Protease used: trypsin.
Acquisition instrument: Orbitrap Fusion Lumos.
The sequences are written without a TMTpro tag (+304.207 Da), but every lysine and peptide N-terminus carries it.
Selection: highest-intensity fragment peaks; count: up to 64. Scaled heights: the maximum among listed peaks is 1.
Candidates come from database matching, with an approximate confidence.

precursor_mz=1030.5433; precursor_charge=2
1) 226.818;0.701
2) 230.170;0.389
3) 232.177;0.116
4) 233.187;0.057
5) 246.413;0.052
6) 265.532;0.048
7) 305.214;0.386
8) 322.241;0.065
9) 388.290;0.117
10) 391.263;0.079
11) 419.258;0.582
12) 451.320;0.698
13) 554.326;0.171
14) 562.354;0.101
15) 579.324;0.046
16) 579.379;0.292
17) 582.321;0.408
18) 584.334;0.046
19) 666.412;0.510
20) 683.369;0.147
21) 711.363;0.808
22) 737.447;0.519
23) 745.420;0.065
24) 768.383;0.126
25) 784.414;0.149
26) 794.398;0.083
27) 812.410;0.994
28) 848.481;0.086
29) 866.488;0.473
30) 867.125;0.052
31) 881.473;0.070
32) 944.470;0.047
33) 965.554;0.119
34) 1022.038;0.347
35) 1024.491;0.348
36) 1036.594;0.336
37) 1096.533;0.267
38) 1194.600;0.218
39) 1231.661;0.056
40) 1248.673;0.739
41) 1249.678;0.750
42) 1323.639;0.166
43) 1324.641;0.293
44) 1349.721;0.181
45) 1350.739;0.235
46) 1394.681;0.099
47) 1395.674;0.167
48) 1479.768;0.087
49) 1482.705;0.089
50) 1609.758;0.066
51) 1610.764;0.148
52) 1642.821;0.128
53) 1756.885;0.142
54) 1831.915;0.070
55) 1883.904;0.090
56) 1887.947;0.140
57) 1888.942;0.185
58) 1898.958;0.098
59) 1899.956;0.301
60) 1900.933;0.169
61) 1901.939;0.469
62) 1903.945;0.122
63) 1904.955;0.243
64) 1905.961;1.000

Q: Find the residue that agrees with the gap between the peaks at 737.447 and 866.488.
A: The peaks are 129.041 apart, matching glutamate (E) with residue mass 129.043.

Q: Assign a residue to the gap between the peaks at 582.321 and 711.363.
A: Peak-to-peak difference 129.042; matches glutamate (E), residue mass 129.043.

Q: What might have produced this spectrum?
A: NYETPDAVEASQK
Confidence: 99%

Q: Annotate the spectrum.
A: cleaved tag = 305.21, a1 = 391.26, b1 = 419.26, y1 = 451.32, a2 = 554.33, y2-NH3 = 562.35, y2 = 579.38, b2 = 582.32, y3 = 666.41, a3 = 683.37, b3 = 711.36, y4 = 737.45, a4 = 784.41, b4-H2O = 794.40, b4 = 812.41, y5-H2O = 848.48, y5 = 866.49, y6 = 965.55, prec-NH3^2 = 1022.04, b6 = 1024.49, y7 = 1036.59, b8 = 1194.60, y9 = 1248.67, y9 M+1 = 1249.68, b9 = 1323.64, y10 = 1349.72, b10 = 1394.68, b10 M+1 = 1395.67, b12 = 1609.76

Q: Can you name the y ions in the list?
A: y1, y2, y3, y4, y5, y6, y7, y9 and y10.

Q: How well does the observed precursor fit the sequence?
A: Since the calculated m/z is 1030.5432, the error works out to +0.1 ppm.

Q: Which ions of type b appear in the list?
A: b1, b2, b3, b4, b6, b8, b9, b10 and b12.